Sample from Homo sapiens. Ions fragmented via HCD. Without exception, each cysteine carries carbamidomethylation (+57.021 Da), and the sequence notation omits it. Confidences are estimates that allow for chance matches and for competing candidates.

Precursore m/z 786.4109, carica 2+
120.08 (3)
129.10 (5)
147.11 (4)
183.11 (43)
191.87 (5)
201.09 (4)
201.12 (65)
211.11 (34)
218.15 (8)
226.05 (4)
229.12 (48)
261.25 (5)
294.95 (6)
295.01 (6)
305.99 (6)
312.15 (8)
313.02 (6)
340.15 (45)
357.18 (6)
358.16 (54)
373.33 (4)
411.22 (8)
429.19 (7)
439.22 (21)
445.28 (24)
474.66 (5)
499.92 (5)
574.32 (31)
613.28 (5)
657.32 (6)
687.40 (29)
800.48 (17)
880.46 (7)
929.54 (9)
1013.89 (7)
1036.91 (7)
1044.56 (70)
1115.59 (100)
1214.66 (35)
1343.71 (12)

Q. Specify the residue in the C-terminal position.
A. Lysine, K.

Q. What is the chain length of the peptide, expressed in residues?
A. The peptide has 14 residues.

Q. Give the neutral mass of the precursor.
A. (m/z − 1.00728) × 2 = 1570.807 Da.

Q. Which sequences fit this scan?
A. EVEVADELLENLAK [confident]

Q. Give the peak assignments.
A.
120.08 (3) [n/a]
129.10 (5) [y1-H2O]
147.11 (4) [y1]
183.11 (43) [n/a]
191.87 (5) [n/a]
201.09 (4) [n/a]
201.12 (65) [a2]
211.11 (34) [b2-H2O]
218.15 (8) [y2]
226.05 (4) [n/a]
229.12 (48) [b2]
261.25 (5) [n/a]
294.95 (6) [n/a]
295.01 (6) [n/a]
305.99 (6) [n/a]
312.15 (8) [n/a]
313.02 (6) [n/a]
340.15 (45) [b3-H2O]
357.18 (6) [n/a]
358.16 (54) [b3]
373.33 (4) [n/a]
411.22 (8) [n/a]
429.19 (7) [n/a]
439.22 (21) [b4-H2O]
445.28 (24) [y4]
474.66 (5) [n/a]
499.92 (5) [n/a]
574.32 (31) [y5]
613.28 (5) [n/a]
657.32 (6) [n/a]
687.40 (29) [y6]
800.48 (17) [y7]
880.46 (7) [n/a]
929.54 (9) [y8]
1013.89 (7) [n/a]
1036.91 (7) [n/a]
1044.56 (70) [y9]
1115.59 (100) [y10]
1214.66 (35) [y11]
1343.71 (12) [y12]

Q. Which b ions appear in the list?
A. b2 and b3.

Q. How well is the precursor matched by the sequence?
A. With a calculated m/z of 786.4118, the error comes to -1.1 ppm.

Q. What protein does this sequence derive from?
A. Golgi to ER traffic protein 4 homolog (GET4, Q7L5D6), residues 97 to 110.